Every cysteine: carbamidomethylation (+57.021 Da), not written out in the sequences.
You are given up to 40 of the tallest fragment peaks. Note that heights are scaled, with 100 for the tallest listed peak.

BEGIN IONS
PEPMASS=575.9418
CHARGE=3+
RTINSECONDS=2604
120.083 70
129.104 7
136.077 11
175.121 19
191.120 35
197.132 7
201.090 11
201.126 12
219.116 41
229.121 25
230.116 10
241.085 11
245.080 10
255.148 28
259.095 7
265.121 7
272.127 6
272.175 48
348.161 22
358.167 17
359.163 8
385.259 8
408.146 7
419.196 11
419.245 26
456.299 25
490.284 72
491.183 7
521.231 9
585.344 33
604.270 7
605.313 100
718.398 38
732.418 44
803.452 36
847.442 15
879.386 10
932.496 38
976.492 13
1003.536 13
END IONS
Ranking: {"LDEYTQEEIDAFPR": "99%"}
Explained intensity: 71%
Backbone bonds with an ion: 11 of 13
Source protein: Large ribosomal subunit protein uL13m (MRPL13, Q9BYD1)
Taxon: Homo sapiens
Measured neutral mass: 1724.804 Da
Fragment assignments:
120.083  imm. F
136.077  imm. Y
175.121  y1
191.120  AF-CO internal
201.126  a2
219.116  AF internal
229.121  b2
230.116  TQ internal
241.085  EE-H2O internal
245.080  DE internal
255.148  y2-NH3
259.095  EE internal
265.121  YT internal
272.175  y2
358.167  b3
359.163  TQE internal
408.146  DEY internal
419.245  y3
490.284  y4
521.231  b4
604.270  b5-H2O
605.313  y5
718.398  y6
847.442  y7
879.386  b7
976.492  y8

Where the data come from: The biological material was derived from Homo sapiens. Digestion enzyme: trypsin. Which fragmentation method? HCD.